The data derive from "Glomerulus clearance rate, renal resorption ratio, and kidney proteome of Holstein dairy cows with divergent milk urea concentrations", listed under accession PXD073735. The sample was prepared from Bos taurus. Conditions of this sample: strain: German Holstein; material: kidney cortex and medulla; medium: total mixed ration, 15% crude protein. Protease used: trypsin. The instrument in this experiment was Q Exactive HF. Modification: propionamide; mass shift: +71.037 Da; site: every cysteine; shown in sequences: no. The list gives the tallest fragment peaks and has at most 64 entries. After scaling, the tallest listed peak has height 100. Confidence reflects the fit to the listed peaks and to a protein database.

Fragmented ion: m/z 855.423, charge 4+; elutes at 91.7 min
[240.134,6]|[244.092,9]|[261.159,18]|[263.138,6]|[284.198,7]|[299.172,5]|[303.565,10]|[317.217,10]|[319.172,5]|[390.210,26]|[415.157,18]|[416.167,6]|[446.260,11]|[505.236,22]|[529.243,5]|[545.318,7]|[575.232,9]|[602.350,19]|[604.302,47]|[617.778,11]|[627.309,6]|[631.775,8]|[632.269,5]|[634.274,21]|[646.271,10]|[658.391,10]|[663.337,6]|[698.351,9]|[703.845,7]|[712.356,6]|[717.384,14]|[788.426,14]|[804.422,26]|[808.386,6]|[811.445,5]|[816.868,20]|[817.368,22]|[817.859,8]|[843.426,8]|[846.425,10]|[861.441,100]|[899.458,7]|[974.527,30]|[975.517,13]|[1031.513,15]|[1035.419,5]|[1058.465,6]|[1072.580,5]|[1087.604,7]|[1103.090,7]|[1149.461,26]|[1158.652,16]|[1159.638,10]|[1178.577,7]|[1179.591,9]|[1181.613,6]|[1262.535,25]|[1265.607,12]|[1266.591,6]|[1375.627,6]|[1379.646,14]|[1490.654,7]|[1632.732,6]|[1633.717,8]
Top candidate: DQDFHSGTFGGILNEPM[+15.9949]ADLVALLGSLVDASGR
Conf.: strong
Mods: oxidation on M17 | Formula: C148H232N40O51S | Intensity explained: 48% | Protein's organism: Bos taurus | Order not fixed by the main ion series: D1-Q2, D3-F9, N14-V21, S31-R33
Labelled peaks:
  861.44 y9+
  604.30 y6+
  974.53 y10+
  390.21 y4+
  1149.46 b11+
  804.42 y8+
  1262.54 b12+
  505.24 y5+
  1158.65 y12+
  717.38 y7+
  244.09 b2+
  575.23 b11++
  631.78 b12++
  843.43 y9-H2O+
  284.20 internal-GIL
  1087.60 y11+
  1375.63 b13+
  1035.42 b9+
  319.17 y3+
Probably co-isolated: IFVQGIIWDINSFDQWGVELGK/3 at m/z 855.44, with b2+ 261.16, y3+ 317.22, y4+ 446.26, y6+ 602.35, b6+ 658.39, y7+ 788.43, y9+ 1031.51, b9+ 1072.58, y10+ 1178.58, y11+ 1265.61